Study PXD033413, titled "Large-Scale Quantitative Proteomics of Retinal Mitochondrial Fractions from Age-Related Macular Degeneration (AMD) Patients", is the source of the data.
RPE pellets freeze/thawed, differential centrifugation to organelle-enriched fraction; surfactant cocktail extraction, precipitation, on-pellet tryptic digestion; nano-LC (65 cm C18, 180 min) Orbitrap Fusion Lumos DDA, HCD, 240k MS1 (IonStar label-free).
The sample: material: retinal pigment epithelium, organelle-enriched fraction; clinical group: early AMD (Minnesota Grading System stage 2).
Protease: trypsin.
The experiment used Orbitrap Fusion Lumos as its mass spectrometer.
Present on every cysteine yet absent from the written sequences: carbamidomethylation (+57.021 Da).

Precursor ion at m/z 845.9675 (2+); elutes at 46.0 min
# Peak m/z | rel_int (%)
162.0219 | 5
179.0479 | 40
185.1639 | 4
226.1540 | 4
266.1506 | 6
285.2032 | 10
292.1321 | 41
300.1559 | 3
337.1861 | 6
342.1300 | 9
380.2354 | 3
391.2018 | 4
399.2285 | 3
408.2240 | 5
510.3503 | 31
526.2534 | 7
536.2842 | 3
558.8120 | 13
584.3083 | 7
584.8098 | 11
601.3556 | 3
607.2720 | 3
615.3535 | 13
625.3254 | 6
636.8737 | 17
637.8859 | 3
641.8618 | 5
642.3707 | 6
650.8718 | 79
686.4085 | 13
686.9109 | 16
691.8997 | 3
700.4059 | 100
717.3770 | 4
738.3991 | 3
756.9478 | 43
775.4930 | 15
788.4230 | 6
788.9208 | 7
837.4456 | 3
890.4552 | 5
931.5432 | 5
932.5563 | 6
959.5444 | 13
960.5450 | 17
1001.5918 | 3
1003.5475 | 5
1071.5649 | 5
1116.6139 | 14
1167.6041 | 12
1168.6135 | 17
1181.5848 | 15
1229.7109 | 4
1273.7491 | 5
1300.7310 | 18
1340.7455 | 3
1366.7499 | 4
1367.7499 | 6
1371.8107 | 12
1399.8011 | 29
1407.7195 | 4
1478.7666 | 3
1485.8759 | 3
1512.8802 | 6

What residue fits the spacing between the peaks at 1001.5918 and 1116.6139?
The interval measures 115.0221 and matches aspartate (D), residue mass 115.0269.

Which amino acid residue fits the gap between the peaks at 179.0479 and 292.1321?
Peak-to-peak difference 113.0842; matches leucine or isoleucine (L/I), residue mass 113.0841.

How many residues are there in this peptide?
It has 15 residues.

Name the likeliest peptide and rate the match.
RKPKPPAPEDLAVIC
Reliability: 0.99

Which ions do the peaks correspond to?
* 179.05 = y1
* 292.13 = y2
* 391.20 = y3
* 1181.58 = y11
* 285.20 = b2
* 510.35 = b4
* 775.49 = b7
* 1001.59 = b9
* 1116.61 = b10
* 558.81 = b10 2+
* 615.35 = b11 2+
* 1300.73 = b12
* 650.87 = b12 2+
* 1399.80 = b13
* 700.41 = b13 2+
* 1512.88 = b14
* 756.95 = b14 2+
* 641.86 = b12-H2O 2+
* 1371.81 = a13
* 226.15 = int(KP)
* 266.15 = int(PPA)
* 300.16 = int(DLA)
* 342.13 = int(PED)
* 526.25 = int(PEDLA)
* 607.27 = int(PPAPED)

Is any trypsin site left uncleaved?
It contains 1, located after R1.

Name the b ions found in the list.
b2, b4, b7, b9, b10, b11, b12, b13 and b14.

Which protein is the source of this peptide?
Long-chain-fatty-acid--CoA ligase 1 (ACSL1, P33121), residues 260 to 274.